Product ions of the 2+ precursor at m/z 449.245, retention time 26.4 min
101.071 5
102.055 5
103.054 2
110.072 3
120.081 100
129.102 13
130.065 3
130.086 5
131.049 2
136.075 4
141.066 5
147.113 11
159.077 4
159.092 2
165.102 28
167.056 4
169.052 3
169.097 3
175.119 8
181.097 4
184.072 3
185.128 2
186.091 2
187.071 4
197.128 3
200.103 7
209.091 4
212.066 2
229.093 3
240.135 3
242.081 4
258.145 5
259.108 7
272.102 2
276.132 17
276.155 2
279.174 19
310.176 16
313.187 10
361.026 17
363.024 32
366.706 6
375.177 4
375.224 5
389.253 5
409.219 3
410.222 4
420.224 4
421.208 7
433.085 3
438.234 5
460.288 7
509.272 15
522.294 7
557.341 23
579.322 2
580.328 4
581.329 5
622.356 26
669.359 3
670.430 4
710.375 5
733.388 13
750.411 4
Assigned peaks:
101.071: Q immonium
120.081: F immonium
129.102: y1-H2O
130.086: y1-NH3
136.075: Y immonium
147.113: y1
185.128: IA internal
200.103: AQ internal
259.108: b2-NH3
276.132: b2
310.176: y2
313.187: QIA internal
420.224: y3-H2O
421.208: y3-NH3
438.234: y3
509.272: y4
622.356: y5
733.388: y6-NH3
750.411: y6
Leading candidate: FQIAQYK [99%]
Modified residues: none
Elemental formula: C43H64N10O11
Stretches of unproven order: none

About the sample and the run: organism=Homo sapiens. The peptides come from proteins digested with trypsin. Acquired on Q Exactive.